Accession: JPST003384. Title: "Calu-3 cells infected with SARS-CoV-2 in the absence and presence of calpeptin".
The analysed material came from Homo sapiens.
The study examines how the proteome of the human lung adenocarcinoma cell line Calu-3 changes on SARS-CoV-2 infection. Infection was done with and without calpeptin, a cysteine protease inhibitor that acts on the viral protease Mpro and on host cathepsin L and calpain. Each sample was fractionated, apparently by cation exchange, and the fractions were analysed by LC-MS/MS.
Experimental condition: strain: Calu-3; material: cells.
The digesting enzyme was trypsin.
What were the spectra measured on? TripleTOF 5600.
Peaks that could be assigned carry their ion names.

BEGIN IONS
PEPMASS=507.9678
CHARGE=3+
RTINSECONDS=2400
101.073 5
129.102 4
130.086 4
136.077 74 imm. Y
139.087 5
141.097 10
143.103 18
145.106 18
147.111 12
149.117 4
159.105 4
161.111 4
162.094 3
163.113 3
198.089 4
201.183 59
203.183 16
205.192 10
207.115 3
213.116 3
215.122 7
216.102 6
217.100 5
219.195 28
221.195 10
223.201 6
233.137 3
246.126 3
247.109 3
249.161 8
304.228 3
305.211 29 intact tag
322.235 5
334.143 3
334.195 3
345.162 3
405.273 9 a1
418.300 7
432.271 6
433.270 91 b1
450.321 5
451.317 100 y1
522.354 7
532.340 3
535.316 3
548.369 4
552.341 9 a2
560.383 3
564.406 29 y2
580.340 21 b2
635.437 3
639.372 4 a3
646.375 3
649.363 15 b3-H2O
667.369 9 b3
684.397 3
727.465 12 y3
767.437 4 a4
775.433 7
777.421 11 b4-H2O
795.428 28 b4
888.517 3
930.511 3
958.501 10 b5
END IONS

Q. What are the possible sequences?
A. [iTRAQ8plex]-QFSQYIK[iTRAQ8plex]
Match confidence: near certain